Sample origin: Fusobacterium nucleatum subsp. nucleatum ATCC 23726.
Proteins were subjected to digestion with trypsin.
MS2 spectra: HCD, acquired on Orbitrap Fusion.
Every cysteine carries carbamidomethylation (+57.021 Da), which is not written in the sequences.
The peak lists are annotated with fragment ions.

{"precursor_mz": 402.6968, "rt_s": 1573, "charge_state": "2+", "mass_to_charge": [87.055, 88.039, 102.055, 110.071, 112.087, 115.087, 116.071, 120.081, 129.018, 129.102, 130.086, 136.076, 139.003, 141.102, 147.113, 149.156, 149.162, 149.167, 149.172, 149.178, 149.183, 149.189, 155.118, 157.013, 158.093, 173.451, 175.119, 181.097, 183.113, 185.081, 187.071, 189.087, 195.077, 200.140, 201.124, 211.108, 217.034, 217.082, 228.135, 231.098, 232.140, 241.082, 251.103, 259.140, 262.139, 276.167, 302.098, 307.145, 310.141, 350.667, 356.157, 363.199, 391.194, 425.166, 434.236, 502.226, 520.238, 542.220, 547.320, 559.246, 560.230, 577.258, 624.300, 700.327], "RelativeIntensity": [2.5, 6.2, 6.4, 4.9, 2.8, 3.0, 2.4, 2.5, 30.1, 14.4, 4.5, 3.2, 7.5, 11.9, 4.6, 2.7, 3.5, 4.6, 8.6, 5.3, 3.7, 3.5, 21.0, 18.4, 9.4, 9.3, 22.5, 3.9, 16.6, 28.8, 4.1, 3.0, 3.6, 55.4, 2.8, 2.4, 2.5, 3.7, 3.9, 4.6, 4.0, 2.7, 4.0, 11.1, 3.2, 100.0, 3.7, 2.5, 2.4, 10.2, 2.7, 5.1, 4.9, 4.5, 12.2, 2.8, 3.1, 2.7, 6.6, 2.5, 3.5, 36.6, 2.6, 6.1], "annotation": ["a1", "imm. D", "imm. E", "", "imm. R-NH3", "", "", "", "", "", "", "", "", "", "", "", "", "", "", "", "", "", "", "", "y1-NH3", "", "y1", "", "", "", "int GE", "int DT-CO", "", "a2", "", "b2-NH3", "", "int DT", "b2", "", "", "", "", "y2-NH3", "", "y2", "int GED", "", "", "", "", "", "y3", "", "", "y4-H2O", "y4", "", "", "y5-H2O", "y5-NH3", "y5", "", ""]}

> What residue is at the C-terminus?
R = arginine.

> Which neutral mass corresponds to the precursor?
Applying (m/z − 1.00728) × 2 yields 803.379 Da.

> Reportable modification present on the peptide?
Nope.

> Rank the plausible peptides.
NIGEDTR (99%)

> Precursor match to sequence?
Calculated m/z: 402.6959; error: +2.1 ppm.

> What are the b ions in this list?
b2.

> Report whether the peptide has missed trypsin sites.
Zero.

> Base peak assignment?
The annotation at m/z 276.167 is y2, which stands for the last 2 residues (TR), charge 1+.